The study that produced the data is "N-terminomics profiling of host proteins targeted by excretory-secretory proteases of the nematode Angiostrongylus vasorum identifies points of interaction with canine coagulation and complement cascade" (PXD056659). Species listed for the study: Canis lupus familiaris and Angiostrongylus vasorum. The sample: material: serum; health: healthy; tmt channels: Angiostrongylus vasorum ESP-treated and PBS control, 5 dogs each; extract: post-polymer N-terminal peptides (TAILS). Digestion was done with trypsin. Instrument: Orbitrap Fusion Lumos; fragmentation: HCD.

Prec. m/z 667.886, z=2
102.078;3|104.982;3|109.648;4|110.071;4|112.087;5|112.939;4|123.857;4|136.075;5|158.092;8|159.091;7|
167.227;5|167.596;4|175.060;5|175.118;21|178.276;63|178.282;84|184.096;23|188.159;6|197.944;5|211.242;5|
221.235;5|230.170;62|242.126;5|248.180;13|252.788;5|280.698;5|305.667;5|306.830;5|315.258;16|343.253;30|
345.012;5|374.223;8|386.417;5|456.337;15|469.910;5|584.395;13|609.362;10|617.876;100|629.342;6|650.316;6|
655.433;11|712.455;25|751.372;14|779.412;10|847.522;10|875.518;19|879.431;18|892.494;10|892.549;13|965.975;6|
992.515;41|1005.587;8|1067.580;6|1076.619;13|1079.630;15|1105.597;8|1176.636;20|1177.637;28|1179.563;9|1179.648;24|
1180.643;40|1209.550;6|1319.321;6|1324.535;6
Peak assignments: y1 (175.118), y6 (751.372), y7 (879.431), y8 (992.515), b1 (343.253), b2 (456.337), b3 (584.395), b4 (655.433), b5 (712.455), b6 (875.518), y1-NH3 (158.092), a1 (315.258), a6 (847.522), R-NH3 immonium (112.087), Y immonium (136.075), tag ion (230.170)
Sequence: [TMT6plex]-LLQAGYK[Succinyl]GR
Conf.: 90%
PTMs: a TMT 6/10/11-plex tag on the N-terminus and succinylation on K7
Explained intensity: 33%
Backbone bonds with an ion: 7 of 8
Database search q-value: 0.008
Observed mass: 1333.757 Da
Residues the ladder does not order: K7-G8